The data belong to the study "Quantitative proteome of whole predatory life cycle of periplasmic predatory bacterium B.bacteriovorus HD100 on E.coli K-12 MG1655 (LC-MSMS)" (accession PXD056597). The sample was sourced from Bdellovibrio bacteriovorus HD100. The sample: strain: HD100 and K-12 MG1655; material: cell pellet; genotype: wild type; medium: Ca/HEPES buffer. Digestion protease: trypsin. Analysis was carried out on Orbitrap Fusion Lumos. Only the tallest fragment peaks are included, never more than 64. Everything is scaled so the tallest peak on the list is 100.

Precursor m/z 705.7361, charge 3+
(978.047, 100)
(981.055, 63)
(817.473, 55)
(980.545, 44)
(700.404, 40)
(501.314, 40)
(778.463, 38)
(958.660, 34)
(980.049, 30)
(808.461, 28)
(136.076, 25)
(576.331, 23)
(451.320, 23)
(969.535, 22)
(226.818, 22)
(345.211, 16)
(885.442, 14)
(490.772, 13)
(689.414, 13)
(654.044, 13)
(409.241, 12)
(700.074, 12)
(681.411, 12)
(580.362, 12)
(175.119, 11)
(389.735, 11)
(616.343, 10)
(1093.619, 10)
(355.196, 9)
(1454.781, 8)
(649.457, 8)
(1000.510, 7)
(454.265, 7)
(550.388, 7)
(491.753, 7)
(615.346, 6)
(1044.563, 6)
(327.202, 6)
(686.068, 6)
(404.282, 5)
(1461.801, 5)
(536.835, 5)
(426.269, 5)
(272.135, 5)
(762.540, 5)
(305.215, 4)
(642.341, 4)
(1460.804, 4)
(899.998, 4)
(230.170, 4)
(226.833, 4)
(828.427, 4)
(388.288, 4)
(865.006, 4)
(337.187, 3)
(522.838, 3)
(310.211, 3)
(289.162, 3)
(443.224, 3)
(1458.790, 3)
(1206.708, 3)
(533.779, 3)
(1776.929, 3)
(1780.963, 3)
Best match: [+304.2071]-VGDLQYLLMPTEK[+304.2071]
Probability correct: 99%
Not ruled out: none close
Calculated mass: 2114.1943 Da; Protein: CDP-diacylglycerol pyrophosphatase (cdh, Q6MQF2); Residues whose order the peaks leave open: G2-D3
What each peak is:
* 136.076 = immonium Y
* 305.215 = cleaved tag
* 389.735 = y4++
* 404.282 = b1
* 451.320 = y1
* 576.331 = b3
* 580.362 = y2
* 681.411 = y3
* 689.414 = b4
* 778.463 = y4
* 817.473 = b5
* 980.545 = b6
* 1093.619 = b7
* 1206.708 = b8